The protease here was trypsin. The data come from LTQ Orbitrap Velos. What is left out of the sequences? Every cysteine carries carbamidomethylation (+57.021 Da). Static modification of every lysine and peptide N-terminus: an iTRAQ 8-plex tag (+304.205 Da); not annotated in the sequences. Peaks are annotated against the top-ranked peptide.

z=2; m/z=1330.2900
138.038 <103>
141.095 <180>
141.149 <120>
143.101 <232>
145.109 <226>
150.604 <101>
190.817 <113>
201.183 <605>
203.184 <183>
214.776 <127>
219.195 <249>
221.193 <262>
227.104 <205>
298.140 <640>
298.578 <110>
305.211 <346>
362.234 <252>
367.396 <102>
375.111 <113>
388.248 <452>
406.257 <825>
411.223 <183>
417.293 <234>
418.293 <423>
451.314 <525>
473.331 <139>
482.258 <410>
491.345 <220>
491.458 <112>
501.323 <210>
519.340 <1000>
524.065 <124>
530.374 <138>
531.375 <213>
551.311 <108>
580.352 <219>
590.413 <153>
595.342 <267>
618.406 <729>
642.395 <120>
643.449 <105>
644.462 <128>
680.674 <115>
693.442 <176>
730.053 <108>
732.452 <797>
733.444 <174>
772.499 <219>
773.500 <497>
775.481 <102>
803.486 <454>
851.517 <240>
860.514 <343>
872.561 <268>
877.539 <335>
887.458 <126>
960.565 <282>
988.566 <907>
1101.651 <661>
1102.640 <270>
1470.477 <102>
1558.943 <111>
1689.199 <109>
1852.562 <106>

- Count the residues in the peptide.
  Residues: 20.

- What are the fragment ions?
  298.140 internal PEA, 305.211 tag ion, 406.257 b1, 411.223 internal LPEA, 451.314 y1, 482.258 internal PEALA, 491.345 a2, 501.323 b2-H2O, 519.340 b2, 580.352 y2, 590.413 a3, 595.342 internal PEALAL, 618.406 b3, 693.442 y3, 732.452 b4, 803.486 b5, 851.517 y5, 860.514 b6, 960.565 a7, 988.566 b7, 1101.651 b8, 1558.943 y12

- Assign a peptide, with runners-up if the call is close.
  TLVNAGQLPEALALLSALEK
Estimated probability: 99%
Close rivals: nothing close

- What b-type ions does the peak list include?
  b1, b2, b3, b4, b5, b6, b7 and b8.

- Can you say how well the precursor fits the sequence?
  Computed m/z 1330.2963, giving -4.8 ppm error.

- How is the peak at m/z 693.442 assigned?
  m/z 693.442 is identified as y3, representing the last 3 residues (LEK), charge 1+.

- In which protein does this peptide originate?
  PSMD12/CSN4-like N-terminal domain-containing protein (PTTT1_LOCUS3990, A0A8J9SVG0), residues 34 to 53.